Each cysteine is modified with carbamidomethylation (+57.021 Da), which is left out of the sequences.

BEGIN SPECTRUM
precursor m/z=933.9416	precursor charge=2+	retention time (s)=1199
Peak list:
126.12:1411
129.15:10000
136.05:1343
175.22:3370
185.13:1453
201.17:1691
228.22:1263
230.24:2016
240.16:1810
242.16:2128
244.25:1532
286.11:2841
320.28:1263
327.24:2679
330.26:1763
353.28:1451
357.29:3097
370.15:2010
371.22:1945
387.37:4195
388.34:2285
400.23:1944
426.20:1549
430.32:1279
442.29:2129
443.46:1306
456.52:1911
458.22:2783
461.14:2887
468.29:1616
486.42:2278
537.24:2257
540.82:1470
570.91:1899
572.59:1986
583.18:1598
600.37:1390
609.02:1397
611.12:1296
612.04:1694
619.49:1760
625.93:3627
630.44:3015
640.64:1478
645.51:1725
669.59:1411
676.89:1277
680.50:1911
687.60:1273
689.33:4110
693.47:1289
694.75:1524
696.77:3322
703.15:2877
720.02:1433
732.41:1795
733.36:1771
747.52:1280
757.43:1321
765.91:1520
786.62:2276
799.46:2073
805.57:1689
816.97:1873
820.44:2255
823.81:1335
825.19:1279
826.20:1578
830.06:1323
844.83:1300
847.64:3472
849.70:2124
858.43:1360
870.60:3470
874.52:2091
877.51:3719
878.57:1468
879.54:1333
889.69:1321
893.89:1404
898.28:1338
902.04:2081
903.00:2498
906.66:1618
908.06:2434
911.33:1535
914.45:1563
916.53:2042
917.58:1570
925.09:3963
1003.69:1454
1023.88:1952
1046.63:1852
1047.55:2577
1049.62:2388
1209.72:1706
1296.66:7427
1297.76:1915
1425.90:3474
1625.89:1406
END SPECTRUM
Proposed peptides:
  IKEAESYISSENEPDR (confident, 99%)
Modifications: none; Elemental formula: C78H123N21O32; Mass error: +2.3 ppm; Explained intensity: 21%; Bond coverage: 9 of 15; From protein: UPF0162 protein BU173 (BU173, P57270); Neutral mass: 1865.869 Da; Residues whose order the peaks leave open: E3-A4, I8-E11, N12-E13, P14-D15
Interpreted peaks:
m/z 1296.66: y11
m/z 387.37: y3
m/z 925.09: p-H2O++
m/z 877.51: y15++
m/z 1425.90: y12
m/z 175.22: y1
m/z 630.44: y5
m/z 442.29: b4
m/z 916.53: y8-NH3 or b8-H2O
m/z 1297.76: y11 isotope
m/z 1046.63: y9
m/z 1209.72: y10
m/z 906.66: a8
m/z 1003.69: b9-H2O
m/z 353.28: b3-H2O
m/z 1625.89: y14

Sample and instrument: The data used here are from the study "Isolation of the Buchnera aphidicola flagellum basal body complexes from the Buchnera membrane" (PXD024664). The sample derives from Buchnera aphidicola str. APS (Acyrthosiphon pisum). Buchnera cells isolated from pea aphids, lysed (lysozyme, EDTA, Triton, DNase), pH 10, 5000g spins, 30,000g pellet in TET buffer; SDS-PAGE bands excised; C18 nanoLC-MS/MS on Orbitrap Fusion, HCD; SEQUEST/Proteome Discoverer. The digesting enzyme was trypsin. Instrument = Orbitrap Fusion. The fragment scans are low resolution (about ±0.5 m/z).